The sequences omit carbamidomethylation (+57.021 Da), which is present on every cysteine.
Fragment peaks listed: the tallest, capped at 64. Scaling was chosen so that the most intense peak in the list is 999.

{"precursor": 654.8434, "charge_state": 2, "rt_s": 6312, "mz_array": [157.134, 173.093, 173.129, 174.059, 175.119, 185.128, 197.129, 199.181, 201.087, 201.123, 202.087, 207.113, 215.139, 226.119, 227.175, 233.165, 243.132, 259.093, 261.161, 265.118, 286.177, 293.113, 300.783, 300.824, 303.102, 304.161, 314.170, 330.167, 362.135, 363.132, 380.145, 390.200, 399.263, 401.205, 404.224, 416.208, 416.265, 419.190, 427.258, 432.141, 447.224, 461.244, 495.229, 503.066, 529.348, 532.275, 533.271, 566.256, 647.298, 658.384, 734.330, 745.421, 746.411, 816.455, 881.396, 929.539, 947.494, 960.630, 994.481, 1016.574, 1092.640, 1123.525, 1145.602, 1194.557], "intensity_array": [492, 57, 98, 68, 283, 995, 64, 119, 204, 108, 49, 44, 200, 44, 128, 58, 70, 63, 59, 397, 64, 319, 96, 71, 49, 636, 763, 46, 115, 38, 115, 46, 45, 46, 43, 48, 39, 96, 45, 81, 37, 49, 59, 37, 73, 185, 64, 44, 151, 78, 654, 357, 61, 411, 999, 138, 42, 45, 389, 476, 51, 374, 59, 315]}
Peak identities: 175.119 -> y1 +R; 416.265 -> y3 +LQ; 529.348 -> y4 +L; 658.384 -> y5 +E; 745.421 -> y6 +S; 816.455 -> y7 +A; 929.539 -> y8 +L; 1016.574 -> y9 +S; 1145.602 -> y10 +E; 293.113 -> b2 +YE; 380.145 -> b3 +S; 362.135 -> b3-H2O; 265.118 -> a2; 330.167 -> internal-ESL; 401.205 -> internal-ESLA
Proposed peptide: YESLASELLQR, firm, 99%
Theoretical neutral mass: 1307.6721 Da; Cleavages seen: 9 of 10; Precursor neutral mass: 1307.672 Da; Residues the ladder does not order: L9-Q10
Probable co-eluting peptide: IAELFSDLDER (2+), giving 185.128 -> b2; 304.161 -> y2; 314.170 -> b3; 419.190 -> y3; 427.258 -> b4; 532.275 -> y4; 647.298 -> y5; 734.330 -> y6; 881.396 -> y7; 994.481 -> y8; 1123.525 -> y9; 1194.557 -> y10

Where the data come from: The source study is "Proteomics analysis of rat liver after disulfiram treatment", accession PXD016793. Sample from Rattus norvegicus. Sample details: strain: Sprague-Dawley; material: liver; treatment: disulfiram; dose: 100 mg/kg body weight; medium: standard diet; time: 12 weeks. The peptides come from proteins digested with trypsin. Note that the data were acquired on Q Exactive with HCD fragmentation.